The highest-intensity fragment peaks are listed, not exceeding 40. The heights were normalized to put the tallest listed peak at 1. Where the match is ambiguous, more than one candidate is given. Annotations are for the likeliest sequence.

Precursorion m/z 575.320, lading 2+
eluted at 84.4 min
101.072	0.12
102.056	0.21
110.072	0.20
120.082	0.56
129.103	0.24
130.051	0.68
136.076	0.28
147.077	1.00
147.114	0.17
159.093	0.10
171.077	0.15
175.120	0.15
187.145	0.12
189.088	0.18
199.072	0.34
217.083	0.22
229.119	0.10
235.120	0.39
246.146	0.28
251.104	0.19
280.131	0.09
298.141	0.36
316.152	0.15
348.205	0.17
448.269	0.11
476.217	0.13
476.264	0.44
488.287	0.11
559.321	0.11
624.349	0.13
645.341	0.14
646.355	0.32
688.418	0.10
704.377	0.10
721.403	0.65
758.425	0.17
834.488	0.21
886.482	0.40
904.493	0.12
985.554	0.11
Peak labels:
mz,ion
101.07,Imm-Q
102.06,a1
110.07,Imm-H
130.05,y1-17
147.08,y1
189.09,a2
199.07,b2-18
217.08,b2
229.12,y2-17
235.12,internal PH
246.15,y2
298.14,b3-18
316.15,b3
348.21,internal LPH
476.26,internal PHLQ
624.35,y5
645.34,b6-18
704.38,y6-17
721.40,y6
758.43,b7-18
834.49,y7
886.48,b8-18
904.49,b8
985.55,b9-18
Likeliest peptide: ESVLPHLQVQ
Confidence in the match: secure, 99%
Theoretical neutral mass: 1148.6190 Da | Matched intensity: 70% | Species: Homo sapiens | Order not fixed by the main ion series: E1-S2, H6-Q8

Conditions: The material is from Homo sapiens. MS/MS fragmentation: HCD.